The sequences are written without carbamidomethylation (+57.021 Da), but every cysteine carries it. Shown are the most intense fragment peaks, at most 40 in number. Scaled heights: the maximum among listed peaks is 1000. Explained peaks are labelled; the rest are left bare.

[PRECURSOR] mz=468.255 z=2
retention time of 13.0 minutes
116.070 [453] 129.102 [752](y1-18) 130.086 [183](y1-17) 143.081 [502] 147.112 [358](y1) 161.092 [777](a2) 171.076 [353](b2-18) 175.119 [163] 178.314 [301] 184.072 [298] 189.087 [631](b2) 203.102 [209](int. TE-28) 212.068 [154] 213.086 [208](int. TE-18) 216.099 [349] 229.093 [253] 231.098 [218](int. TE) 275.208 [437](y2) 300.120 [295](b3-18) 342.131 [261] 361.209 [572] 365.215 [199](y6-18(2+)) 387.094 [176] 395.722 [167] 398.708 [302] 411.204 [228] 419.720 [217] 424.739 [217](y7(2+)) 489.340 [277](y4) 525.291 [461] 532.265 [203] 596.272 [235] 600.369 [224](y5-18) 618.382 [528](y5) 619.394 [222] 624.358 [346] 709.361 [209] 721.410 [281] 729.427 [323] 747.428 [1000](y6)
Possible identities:
  STEETIKK [0.99]
Explained intensity: 51% | Backbone bonds with an ion: 6 of 7 | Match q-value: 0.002

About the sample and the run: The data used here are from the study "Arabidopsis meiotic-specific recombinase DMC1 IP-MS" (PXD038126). Material from Arabidopsis thaliana was analysed. Sample details: treatment: anti-FLAG immunoprecipitation. Proteins were digested with trypsin. The mass spectrometer used was Orbitrap Fusion Lumos, with HCD as the fragmentation method.